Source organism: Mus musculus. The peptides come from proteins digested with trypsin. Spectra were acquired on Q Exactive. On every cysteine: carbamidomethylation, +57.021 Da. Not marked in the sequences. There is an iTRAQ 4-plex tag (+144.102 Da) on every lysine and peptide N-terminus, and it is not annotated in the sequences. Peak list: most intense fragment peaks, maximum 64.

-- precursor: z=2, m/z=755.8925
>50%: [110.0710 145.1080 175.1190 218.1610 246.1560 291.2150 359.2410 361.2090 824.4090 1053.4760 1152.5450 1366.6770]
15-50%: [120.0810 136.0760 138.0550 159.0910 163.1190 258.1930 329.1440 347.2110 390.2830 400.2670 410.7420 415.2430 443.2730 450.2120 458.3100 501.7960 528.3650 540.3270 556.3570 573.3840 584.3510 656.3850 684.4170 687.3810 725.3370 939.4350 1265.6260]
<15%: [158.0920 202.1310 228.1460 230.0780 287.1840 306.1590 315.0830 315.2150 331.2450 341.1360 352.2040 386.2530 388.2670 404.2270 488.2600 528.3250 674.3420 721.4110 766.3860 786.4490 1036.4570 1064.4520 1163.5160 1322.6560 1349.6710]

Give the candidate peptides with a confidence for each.
TIVNDVFQGSMR
Conf.: 0.99
Close rivals: nothing close

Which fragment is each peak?
y1 = 175.1190 | y2 = 306.1590 | y4 = 450.2120 | y6 = 725.3370 | y7 = 824.4090 | y8 = 939.4350 | y9 = 1053.4760 | y10 = 1152.5450 | y11 = 1265.6260 | b1 = 246.1560 | b2 = 359.2410 | b3 = 458.3100 | b5 = 687.3810 | b6 = 786.4490 | y1-NH3 = 158.0920 | y9-NH3 = 1036.4570 | a1 = 218.1610 | a2 = 331.2450 | internal-ND = 230.0780 | internal-VND = 329.1440 | imm. F = 120.0810 | cleaved tag = 145.1080

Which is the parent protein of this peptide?
Ubiquitin carboxyl-terminal hydrolase 39 (Usp39, Q3TIX9), residues 342 to 353.

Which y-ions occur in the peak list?
y1, y2, y4, y6, y7, y8, y9, y10 and y11.

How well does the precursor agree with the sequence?
-1.8 ppm, based on a calculated m/z of 755.8939.